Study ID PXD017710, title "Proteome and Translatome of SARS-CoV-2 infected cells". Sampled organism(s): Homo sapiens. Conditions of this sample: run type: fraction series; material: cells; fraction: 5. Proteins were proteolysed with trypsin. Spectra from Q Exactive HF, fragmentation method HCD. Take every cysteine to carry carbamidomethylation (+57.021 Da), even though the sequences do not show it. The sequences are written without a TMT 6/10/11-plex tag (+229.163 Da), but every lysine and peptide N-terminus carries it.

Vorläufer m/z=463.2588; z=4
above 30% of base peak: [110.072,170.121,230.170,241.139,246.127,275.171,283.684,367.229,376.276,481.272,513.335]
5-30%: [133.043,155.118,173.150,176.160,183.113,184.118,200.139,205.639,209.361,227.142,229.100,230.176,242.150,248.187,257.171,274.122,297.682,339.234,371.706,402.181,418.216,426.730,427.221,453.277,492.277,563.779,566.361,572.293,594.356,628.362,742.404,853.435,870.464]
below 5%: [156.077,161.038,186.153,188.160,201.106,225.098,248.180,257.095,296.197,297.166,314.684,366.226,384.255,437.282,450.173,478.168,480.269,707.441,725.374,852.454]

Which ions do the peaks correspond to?
481.27 -> b2, 367.23 -> b1, 230.17 -> tag ion, 376.28 -> y1, 246.13 -> int IC-CO, 513.34 -> y2, 241.14 -> b2²⁺, 110.07 -> imm(H), 274.12 -> int IC, 594.36 -> b3, 184.12 -> b1²⁺, 133.04 -> imm(C(cam)), 339.23 -> a1, 742.40 -> y4, 453.28 -> a2, 257.17 -> y2²⁺, 566.36 -> a3, 427.22 -> y5-NH3²⁺, 628.36 -> y3, 426.73 -> y5-H2O²⁺, 297.68 -> b3²⁺, 492.28 -> y6²⁺, 371.71 -> y4²⁺, 853.44 -> y5-NH3, 402.18 -> int CLQ, 563.78 -> y7-NH3²⁺, 572.29 -> y7²⁺, 870.46 -> y5, 242.15 -> int LQ, 314.68 -> y3²⁺, 852.45 -> y5-H2O, 707.44 -> b4, 725.37 -> y4-NH3

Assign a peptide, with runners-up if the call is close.
HNIICLQNDHK - 0.99

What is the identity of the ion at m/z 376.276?
The signal at m/z 376.276 corresponds to y1, namely the last residue (K), charge 1+.

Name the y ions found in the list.
y1, y2, y3, y4, y5, y6 and y7.